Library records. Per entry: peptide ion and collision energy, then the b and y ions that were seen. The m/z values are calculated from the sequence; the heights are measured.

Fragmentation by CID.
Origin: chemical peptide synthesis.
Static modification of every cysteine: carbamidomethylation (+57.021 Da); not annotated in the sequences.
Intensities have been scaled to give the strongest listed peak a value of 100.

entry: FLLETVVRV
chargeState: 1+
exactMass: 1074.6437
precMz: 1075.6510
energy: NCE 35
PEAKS
- 373.256 | 6 [y3]
- 374.244 | 3 [b3]
- 472.324 | 5 [y4]
- 503.286 | 9 [b4]
- 573.372 | 100 [y5]
- 604.334 | 7 [b5]
- 702.414 | 7 [y6]
- 703.403 | 16 [b6]
- 802.471 | 8 [b7]
- 815.499 | 6 [y7]
- 928.583 | 6 [y8]
- 958.572 | 88 [b8]

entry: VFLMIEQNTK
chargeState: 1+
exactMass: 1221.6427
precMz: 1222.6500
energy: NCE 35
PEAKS
- 360.228 | 15 [b3]
- 362.203 | 5 [y3]
- 490.262 | 48 [y4]
- 491.269 | 22 [b4]
- 604.353 | 27 [b5]
- 619.305 | 100 [y5]
- 732.389 | 59 [y6]
- 733.395 | 40 [b6]
- 861.454 | 31 [b7]
- 863.429 | 62 [y7]
- 975.497 | 30 [b8]
- 976.513 | 73 [y8]
- 1076.544 | 29 [b9]
- 1123.582 | 12 [y9]

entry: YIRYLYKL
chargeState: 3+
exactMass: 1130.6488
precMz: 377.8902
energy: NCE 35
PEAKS
- 132.102 | 1 [y1]
- 217.132 | 1 [b3^2]
- 260.197 | 2 [y2]
- 277.155 | 7 [b2]
- 298.663 | 2 [b4^2]
- 355.205 | 6 [b5^2]
- 423.260 | 21 [y3]
- 428.258 | 100 [y6^2]
- 433.256 | 3 [b3]
- 484.800 | 42 [y7^2]
- 500.784 | 5 [b7^2]
- 536.344 | 2 [y4]
- 596.319 | 4 [b4]
- 709.403 | 2 [b5]

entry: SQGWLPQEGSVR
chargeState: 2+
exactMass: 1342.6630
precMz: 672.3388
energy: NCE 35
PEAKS
- 216.098 | 5 [b2]
- 273.119 | 4 [b3]
- 386.701 | 1 [y7^2]
- 418.241 | 4 [y4]
- 443.243 | 2 [y8^2]
- 459.199 | 11 [b4]
- 536.283 | 1 [y9^2]
- 547.283 | 3 [y5]
- 564.793 | 3 [y10^2]
- 572.283 | 28 [b5]
- 772.395 | 100 [y7]
- 797.394 | 1 [b7]
- 885.479 | 40 [y8]
- 926.437 | 2 [b8]
- 1071.558 | 4 [y9]
- 1128.580 | 19 [y10]
- 1169.559 | 1 [b11]

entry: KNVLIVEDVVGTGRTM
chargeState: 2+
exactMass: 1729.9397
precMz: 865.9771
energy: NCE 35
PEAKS
- 251.106 | 1 [y2]
- 342.214 | 6 [b3]
- 407.207 | 4 [y3]
- 410.721 | 4 [y8^2]
- 455.298 | 13 [b4]
- 456.263 | 2 [b8^2]
- 464.229 | 17 [y4]
- 555.332 | 3 [b10^2]
- 565.276 | 16 [y5]
- 568.382 | 35 [b5]
- 582.290 | 2 [y11^2]
- 583.843 | 2 [b11^2]
- 622.298 | 94 [y6]
- 634.366 | 3 [b12^2]
- 638.832 | 2 [y12^2]
- 662.877 | 2 [b13^2]
- 667.450 | 29 [b6]
- 695.374 | 3 [y13^2]
- 721.366 | 43 [y7]
- 740.928 | 69 [b14^2]
- 744.908 | 4 [y14^2]
- 791.452 | 42 [b15^2]
- 796.493 | 16 [b7]
- 801.930 | 44 [y15^2]
- 820.435 | 52 [y8]
- 911.520 | 33 [b8]
- 935.461 | 36 [y9]
- 1010.588 | 27 [b9]
- 1064.504 | 61 [y10]
- 1109.656 | 49 [b10]
- 1163.573 | 100 [y11]
- 1166.678 | 13 [b11]
- 1267.726 | 10 [b12]
- 1276.657 | 50 [y12]
- 1324.747 | 2 [b13]
- 1389.741 | 20 [y13]
- 1488.809 | 12 [y14]
- 1602.852 | 11 [y15]

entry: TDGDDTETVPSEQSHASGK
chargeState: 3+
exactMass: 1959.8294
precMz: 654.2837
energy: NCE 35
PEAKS
- 217.082 | 6 [b2]
- 274.103 | 1 [b3]
- 291.166 | 2 [y3]
- 362.203 | 2 [y4]
- 389.130 | 4 [b4]
- 465.717 | 2 [y9^2]
- 499.262 | 3 [y5]
- 504.157 | 5 [b5]
- 514.244 | 88 [y10^2]
- 563.778 | 10 [y11^2]
- 586.294 | 5 [y6]
- 605.205 | 7 [b6]
- 614.302 | 19 [y12^2]
- 678.823 | 13 [y13^2]
- 714.353 | 5 [y7]
- 729.347 | 25 [y14^2]
- 734.247 | 5 [b7]
- 786.860 | 24 [y15^2]
- 800.324 | 3 [b15^2]
- 835.295 | 8 [b8]
- 835.842 | 4 [b16^2]
- 843.396 | 4 [y8]
- 844.374 | 11 [y16^2]
- 872.885 | 100 [y17^2]
- 907.869 | 2 [b18^2]
- 930.428 | 22 [y9]
- 934.364 | 9 [b9]
- 1027.480 | 29 [y10]

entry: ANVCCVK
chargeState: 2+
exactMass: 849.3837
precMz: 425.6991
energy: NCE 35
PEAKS
- 147.113 | 17 [y1]
- 186.087 | 61 [b2]
- 246.181 | 4 [y2]
- 283.625 | 2 [y4^2]
- 285.156 | 30 [b3]
- 333.159 | 13 [y5^2]
- 390.181 | 27 [y6^2]
- 406.212 | 31 [y3]
- 445.186 | 5 [b4]
- 566.242 | 96 [y4]
- 605.217 | 2 [b5]
- 665.311 | 100 [y5]
- 704.285 | 14 [b6]
- 779.354 | 2 [y6]

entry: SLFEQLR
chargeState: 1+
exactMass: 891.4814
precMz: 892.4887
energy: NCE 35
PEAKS
- 288.203 | 8 [y2]
- 348.192 | 16 [b3]
- 416.262 | 100 [y3]
- 477.234 | 24 [b4]
- 545.304 | 10 [y4]
- 605.293 | 31 [b5]
- 692.373 | 24 [y5]
- 718.377 | 37 [b6]
- 805.457 | 12 [y6]

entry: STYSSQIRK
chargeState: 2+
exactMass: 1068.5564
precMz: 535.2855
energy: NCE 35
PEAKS
- 189.087 | 6 [b2]
- 303.214 | 9 [y2]
- 316.198 | 3 [y5^2]
- 352.150 | 2 [b3]
- 359.714 | 7 [y6^2]
- 416.298 | 10 [y3]
- 439.182 | 4 [b4]
- 441.246 | 100 [y7^2]
- 462.233 | 4 [b8^2]
- 491.769 | 15 [y8^2]
- 526.214 | 81 [b5]
- 544.357 | 9 [y4]
- 631.389 | 27 [y5]
- 718.421 | 49 [y6]
- 767.357 | 1 [b7]
- 881.484 | 31 [y7]
- 923.458 | 12 [b8]